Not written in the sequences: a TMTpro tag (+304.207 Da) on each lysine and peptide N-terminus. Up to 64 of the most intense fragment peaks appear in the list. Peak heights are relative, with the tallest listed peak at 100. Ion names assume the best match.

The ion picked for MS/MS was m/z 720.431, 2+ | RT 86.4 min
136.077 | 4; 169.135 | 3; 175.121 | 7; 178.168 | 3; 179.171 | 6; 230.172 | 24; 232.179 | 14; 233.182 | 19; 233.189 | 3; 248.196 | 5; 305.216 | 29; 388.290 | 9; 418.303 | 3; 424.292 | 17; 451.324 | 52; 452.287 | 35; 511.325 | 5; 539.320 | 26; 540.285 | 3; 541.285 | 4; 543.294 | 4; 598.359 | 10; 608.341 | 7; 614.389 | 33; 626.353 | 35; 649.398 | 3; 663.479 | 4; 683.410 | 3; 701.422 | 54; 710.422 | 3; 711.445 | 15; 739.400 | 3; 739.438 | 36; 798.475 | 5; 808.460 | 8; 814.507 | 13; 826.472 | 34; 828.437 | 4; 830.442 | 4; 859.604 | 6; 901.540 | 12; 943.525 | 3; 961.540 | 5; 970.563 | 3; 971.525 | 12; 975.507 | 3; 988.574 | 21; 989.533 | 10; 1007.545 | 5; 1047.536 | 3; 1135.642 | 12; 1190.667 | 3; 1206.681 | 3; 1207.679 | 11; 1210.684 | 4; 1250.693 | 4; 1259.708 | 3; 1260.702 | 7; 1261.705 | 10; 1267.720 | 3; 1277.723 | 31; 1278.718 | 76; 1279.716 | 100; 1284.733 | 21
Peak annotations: 701.42 -> y(3); 451.32 -> y(1); 739.44 -> b(4); 626.35 -> b(3); 452.29 -> b(1); 826.47 -> b(5); 614.39 -> y(2); 305.22 -> whole tag; 539.32 -> b(2); 988.57 -> y(6); 424.29 -> a(1); 711.45 -> a(4); 814.51 -> y(4); 971.53 -> b(6)-H2O; 901.54 -> y(5); 989.53 -> b(6); 598.36 -> a(3); 808.46 -> b(5)-H2O; 608.34 -> b(3)-H2O; 961.54 -> a(6); 798.48 -> a(5); 511.33 -> a(2); 136.08 -> immonium Y; 683.41 -> y(3)-H2O; 970.56 -> y(6)-H2O
Potential peptides:
#1 FSSLSYK: 99%
Mods: only the fixed ones | Chemical formula: C55[13C]14H108N10[15N]4O18 | Explained intensity: 53% | Backbone bonds with an ion: 6 of 6 | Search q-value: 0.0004 | Stretches of unproven order: none

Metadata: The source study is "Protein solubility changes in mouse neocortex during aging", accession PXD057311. Sample organism: Mus musculus. Digestion: trypsin. Instrument: Orbitrap Exploris 480; fragmentation: HCD.